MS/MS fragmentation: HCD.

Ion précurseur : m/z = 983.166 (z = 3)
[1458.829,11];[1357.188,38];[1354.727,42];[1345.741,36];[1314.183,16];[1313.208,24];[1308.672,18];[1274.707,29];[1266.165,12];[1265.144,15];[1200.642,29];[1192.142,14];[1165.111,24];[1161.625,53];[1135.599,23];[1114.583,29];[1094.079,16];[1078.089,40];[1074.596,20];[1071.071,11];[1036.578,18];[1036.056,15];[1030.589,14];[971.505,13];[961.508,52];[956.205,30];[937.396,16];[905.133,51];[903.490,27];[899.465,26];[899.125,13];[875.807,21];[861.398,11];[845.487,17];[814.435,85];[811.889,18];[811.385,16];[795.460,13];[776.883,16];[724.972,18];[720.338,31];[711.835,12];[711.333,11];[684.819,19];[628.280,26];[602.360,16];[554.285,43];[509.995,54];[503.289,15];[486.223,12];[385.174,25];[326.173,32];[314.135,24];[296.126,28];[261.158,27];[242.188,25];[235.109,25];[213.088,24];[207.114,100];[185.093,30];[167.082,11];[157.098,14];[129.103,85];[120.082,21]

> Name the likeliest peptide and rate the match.
1. SFPSEATSSLSEEHLALSLFPDVLENK	0.99

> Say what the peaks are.
ion	m/z
imm(F)	120.082
y1-H2O	129.103
a2	207.114
b2	235.109
y2	261.158
int. PSE-H2O	296.126
int. PSE	314.135
int. PSEA	385.174
int. PSEAT	486.223
y4	503.289
int. PDVLE	554.285
y5	602.360
b7	720.338
y7	814.435
y25+++	905.133
y8	961.508
y19++	1071.071
y9	1074.596
y20++	1114.583
y10	1161.625
y21++	1165.111
y22++	1200.642
y23++	1265.144
y11	1274.707
y24++	1308.672
y12	1345.741
y25++	1357.188
y13	1458.829